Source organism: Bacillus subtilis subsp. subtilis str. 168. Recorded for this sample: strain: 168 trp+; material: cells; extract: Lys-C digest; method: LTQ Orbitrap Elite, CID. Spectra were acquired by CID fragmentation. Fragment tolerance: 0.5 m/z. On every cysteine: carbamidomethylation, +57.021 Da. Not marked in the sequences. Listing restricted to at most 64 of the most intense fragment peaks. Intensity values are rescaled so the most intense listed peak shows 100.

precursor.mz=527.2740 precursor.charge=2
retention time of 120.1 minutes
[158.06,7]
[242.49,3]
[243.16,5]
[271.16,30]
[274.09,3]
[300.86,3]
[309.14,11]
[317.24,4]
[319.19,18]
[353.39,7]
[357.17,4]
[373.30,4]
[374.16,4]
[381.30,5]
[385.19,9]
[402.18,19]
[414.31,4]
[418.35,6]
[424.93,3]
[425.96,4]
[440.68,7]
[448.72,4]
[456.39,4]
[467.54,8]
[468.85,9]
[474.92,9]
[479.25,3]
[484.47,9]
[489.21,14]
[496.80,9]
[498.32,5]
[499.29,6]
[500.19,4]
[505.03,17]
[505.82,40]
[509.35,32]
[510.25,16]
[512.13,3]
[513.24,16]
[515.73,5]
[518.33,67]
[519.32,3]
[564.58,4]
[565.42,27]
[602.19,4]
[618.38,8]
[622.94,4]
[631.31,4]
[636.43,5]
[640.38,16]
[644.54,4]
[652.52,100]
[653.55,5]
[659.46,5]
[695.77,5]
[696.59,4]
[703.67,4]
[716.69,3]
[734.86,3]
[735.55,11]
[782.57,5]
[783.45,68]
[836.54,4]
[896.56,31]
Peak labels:
* 319.19 = y3 +TAK
* 418.35 = y4 +V
* 565.42 = y5 +F
* 652.52 = y6 +S
* 783.45 = y7 +M
* 896.56 = y8 +L
* 158.06 = b1 +[+43.0058]-N
* 271.16 = b2 +L
* 402.18 = b3 +M
* 489.21 = b4 +S
* 636.43 = b5 +F
* 836.54 = b7 +VT
* 385.19 = b3-NH3
* 618.38 = b5-H2O
* 243.16 = a2
* 518.33 = prec-H2O++
* 653.55 = y6 isotope
Peptide call: [+43.0058]-NLMSFVTAK
Match probability: 90%
PTMs: carbamylation on the N-terminus
Elemental formula: C46H76N12O14S
Theoretical neutral mass: 1052.5325 Da
Share of listed intensity explained: 55%
Bonds covered: 7 of 8
Source protein: Aerobic glycerol-3-phosphate dehydrogenase (glpD, P18158)
Taxon: Bacillus subtilis